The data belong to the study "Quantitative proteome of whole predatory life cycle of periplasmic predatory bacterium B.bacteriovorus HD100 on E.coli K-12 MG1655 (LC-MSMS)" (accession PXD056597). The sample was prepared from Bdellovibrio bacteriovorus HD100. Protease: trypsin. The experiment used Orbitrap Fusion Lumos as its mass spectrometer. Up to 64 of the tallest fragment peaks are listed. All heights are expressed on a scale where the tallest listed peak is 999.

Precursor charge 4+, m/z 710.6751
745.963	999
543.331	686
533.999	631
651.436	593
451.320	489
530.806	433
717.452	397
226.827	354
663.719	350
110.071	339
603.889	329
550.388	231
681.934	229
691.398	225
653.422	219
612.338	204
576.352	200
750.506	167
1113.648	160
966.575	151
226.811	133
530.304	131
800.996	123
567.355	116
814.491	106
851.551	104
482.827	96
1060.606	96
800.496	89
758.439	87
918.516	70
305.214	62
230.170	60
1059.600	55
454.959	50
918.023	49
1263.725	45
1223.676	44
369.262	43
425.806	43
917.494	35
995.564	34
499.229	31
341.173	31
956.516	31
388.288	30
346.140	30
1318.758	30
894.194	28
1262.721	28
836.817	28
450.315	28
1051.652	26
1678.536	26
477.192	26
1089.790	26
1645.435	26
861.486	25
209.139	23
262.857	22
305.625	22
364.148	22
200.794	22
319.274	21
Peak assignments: [(745.963, "b9++"), (543.331, "b10+++"), (651.436, "y3+"), (451.320, "y1+"), (717.452, "b8++"), (663.719, "b13+++"), (110.071, "imm H"), (603.889, "b5++"), (550.388, "y2+"), (681.934, "b7++"), (653.422, "b6++"), (576.352, "b11+++"), (750.506, "y4+"), (1113.648, "y7+"), (966.575, "y6+"), (814.491, "b10++"), (851.551, "y5+"), (482.827, "b3++"), (305.214, "intact tag"), (369.262, "b1++"), (425.806, "b2++"), (499.229, "int. HVFD"), (346.140, "int. FDT-H2O"), (364.148, "int. FDT")]
Best candidate: (tmtpro)-K(tmtpro)LNLEVGAGHVFDTVTVK(tmtpro)
Assignment confidence: 0.99
Modifications: a TMTpro tag on the N-terminus, a TMTpro tag on K1 and a TMTpro tag on K18; Calculated monoisotopic mass: 2838.6789 Da; Bond coverage: 16 of 17; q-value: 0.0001; Source protein: Glycine dehydrogenase (decarboxylating) (gcvP, Q6MPZ6); Species: Bdellovibrio bacteriovorus; Observed mass: 2838.671 Da